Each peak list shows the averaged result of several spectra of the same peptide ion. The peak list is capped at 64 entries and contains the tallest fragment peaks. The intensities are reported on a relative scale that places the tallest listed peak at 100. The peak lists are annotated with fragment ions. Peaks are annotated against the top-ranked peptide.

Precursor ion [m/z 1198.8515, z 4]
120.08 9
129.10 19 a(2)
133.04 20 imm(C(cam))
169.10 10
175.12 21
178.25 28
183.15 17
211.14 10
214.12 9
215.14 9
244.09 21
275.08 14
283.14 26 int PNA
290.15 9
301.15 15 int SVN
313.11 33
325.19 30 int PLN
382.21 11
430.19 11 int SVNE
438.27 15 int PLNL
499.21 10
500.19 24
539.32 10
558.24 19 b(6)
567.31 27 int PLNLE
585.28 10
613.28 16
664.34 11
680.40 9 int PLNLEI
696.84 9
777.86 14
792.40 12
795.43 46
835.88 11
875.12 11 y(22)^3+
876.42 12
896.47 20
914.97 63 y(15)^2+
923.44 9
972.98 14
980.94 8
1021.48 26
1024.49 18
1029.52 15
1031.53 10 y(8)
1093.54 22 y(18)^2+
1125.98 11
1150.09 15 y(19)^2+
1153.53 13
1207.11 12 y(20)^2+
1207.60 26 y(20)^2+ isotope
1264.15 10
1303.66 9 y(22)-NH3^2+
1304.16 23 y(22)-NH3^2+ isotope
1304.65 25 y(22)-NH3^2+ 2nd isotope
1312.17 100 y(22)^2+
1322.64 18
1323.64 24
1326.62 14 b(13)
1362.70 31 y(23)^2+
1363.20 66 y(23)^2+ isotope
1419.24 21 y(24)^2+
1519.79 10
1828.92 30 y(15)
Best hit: GVC(cam)GPSPPC(cam)ITTVSVNESLLTPLNLEIDPNAQC(cam)VKQEEKEQIK
Estimated probability: 0.60

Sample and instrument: The specimen is from Homo sapiens. Fragmentation: HCD.